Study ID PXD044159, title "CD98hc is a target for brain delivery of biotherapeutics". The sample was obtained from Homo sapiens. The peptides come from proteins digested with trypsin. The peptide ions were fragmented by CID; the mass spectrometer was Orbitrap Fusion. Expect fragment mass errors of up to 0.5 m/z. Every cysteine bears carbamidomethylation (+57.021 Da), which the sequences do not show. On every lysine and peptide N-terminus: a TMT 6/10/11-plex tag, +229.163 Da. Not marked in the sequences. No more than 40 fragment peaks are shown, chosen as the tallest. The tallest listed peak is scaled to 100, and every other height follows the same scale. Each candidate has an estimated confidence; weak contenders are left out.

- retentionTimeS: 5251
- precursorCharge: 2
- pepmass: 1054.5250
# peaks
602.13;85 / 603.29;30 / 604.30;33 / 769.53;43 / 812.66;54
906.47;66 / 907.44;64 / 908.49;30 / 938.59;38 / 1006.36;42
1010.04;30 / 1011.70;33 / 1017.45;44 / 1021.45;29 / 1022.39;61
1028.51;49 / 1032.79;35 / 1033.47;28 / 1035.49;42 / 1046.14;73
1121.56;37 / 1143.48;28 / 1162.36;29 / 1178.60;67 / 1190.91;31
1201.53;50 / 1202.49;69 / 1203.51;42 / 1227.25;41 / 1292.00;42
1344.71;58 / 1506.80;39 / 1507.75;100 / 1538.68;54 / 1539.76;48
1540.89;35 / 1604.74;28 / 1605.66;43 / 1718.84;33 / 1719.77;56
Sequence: CPDNTLGVDCIEQ(deam)K, toss-up
Neutral mass: 2107.035 Da
Assignments: 602.13 b(3); 603.29 b(3) 13C; 1022.39 y(6); 1121.56 y(7); 1178.60 y(8); 1201.53 b(9); 1506.80 y(11); 1604.74 y(12)-NH3; 1718.84 y(13)